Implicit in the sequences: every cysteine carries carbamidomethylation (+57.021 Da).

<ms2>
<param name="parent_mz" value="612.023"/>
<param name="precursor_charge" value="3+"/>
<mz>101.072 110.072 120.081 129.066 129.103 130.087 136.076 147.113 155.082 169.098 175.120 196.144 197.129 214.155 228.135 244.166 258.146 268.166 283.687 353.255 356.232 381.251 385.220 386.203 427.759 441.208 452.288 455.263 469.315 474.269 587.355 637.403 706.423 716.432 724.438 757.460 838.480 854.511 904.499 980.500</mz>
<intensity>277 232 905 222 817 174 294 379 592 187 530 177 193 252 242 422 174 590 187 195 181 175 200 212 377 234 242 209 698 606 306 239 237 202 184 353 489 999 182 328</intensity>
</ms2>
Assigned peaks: 101.072 -> Imm-Q | 129.103 -> y1-H2O | 130.087 -> y1-NH3 | 147.113 -> y1 | 155.082 -> internal PG | 169.098 -> internal PA | 228.135 -> internal NI | 258.146 -> y2-NH3 | 268.166 -> internal PGL | 283.687 -> b5 2+ | 356.232 -> b3 | 381.251 -> internal PGLI | 385.220 -> y3-H2O | 386.203 -> y3-NH3 | 427.759 -> y8 2+ | 441.208 -> internal PASNA | 452.288 -> b4-NH3 | 455.263 -> b9 2+ | 469.315 -> b4 | 474.269 -> y4 | 587.355 -> y5 | 637.403 -> b6 | 706.423 -> b7-H2O | 716.432 -> b15 2+ | 724.438 -> b7 | 757.460 -> y7 | 838.480 -> b8 | 854.511 -> y8
Peptide: KNILPASNAAPGLIAQQK (99%)
Modifications: none; Molecular formula: C81H140N24O24; Calculated mass: 1833.0472 Da; Cleavages seen: 13 of 17; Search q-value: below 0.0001; Protein: RPEL repeat protein (NCU02453, V5IMH6); Residues: 72-89; Stretches of unproven order: K1-I3, G12-L13

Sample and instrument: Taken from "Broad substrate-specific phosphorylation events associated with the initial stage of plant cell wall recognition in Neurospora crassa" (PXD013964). The sample analysed here came from Neurospora crassa. Sample conditions: strain: FGSC 2489; genotype: wild type; medium: Vogel's salts, pre-grown on 2% sucrose; treatment: cellobiose; dose: 0.5%; time: 2 minute. Digestion enzyme: trypsin. MS used: Q Exactive.